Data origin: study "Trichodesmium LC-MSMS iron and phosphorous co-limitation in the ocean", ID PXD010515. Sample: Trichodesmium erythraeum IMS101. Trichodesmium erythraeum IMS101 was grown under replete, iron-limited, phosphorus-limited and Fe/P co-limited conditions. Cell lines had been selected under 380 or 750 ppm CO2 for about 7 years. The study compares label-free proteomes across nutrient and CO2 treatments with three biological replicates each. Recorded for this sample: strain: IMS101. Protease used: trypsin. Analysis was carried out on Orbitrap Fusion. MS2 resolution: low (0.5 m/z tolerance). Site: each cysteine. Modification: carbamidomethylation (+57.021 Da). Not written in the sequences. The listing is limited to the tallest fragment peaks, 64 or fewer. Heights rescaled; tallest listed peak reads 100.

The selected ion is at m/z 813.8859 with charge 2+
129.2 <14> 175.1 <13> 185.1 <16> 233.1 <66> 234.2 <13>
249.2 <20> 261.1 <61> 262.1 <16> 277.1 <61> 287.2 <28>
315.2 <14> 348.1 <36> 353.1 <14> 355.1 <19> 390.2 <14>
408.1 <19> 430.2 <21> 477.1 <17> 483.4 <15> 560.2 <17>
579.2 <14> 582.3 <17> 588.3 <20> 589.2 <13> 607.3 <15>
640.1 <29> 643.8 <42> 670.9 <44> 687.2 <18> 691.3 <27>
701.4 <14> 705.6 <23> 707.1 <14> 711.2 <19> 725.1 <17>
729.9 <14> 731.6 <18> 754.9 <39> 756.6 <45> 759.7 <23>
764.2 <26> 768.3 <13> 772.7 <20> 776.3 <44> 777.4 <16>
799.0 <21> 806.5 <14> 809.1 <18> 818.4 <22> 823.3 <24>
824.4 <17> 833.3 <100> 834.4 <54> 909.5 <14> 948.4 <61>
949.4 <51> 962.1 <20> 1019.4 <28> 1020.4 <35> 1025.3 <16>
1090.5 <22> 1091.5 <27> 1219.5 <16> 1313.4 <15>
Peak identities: 477.1: y5 | 776.3: y8 +PTT | 833.3: y9 +G | 948.4: y10 +N[Deamidated] | 1019.4: y11 +A | 1090.5: y12 +A | 1219.5: y13 +E | 261.1: b2 +FI | 408.1: b3 +F | 315.2: y3-18 | 560.2: y6-18 | 233.1: a2 | 823.3: a8 | 390.2: b3-18 or y4 | 834.4: y9 isotope
Peptide matches:
1. FIFEAAN[Deamidated]GPTTSGADK - 90%
Theoretical neutral mass: 1625.7573 Da; Mass error: -0.0 ppm; Matched intensity: 34%; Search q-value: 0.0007; From protein: Glutamate dehydrogenase (Tery_4311, Q10WR8); Neutral mass: 1625.757 Da; Residues the ladder does not order: F1-I2, P9-T11, S12-K16